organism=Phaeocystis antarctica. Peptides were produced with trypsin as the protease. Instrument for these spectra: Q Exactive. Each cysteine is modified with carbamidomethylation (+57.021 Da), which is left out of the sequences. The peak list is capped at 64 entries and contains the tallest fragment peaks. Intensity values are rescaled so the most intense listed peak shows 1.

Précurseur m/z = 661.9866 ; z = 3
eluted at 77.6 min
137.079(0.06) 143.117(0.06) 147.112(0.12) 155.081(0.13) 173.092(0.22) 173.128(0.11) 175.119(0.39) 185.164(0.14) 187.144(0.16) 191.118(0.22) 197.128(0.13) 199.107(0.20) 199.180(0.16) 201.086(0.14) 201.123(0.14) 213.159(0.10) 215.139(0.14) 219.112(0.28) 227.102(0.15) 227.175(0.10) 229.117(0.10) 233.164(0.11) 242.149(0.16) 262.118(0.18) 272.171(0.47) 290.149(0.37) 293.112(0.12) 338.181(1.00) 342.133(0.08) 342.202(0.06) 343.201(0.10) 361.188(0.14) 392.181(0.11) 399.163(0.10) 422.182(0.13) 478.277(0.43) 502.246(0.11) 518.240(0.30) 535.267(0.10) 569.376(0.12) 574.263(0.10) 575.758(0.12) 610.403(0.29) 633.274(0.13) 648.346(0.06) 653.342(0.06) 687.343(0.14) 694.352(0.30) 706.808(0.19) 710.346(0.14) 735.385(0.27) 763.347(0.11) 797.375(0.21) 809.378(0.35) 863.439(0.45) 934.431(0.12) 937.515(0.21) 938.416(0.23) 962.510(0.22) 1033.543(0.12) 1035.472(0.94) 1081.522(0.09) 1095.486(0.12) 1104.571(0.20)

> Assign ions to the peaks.
175.119 -> y1, 478.277 -> y4, 694.352 -> y6, 809.378 -> y7, 938.416 -> y8, 1035.472 -> y9, 518.240 -> y9++, 242.149 -> b2, 574.263 -> b6, 687.343 -> b7, 338.181 -> b4-H2O

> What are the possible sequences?
#1 LQGGSMIYVPEDTDGFVR: 99%

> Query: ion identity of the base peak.
m/z 338.181 = b4-H2O; the first 4 residues (LQGG), charge 1+ after loss of water.

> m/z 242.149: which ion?
mz=242.149; ion=b2; description=the first 2 residues (LQ), charge 1+

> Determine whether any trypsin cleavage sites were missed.
It has none.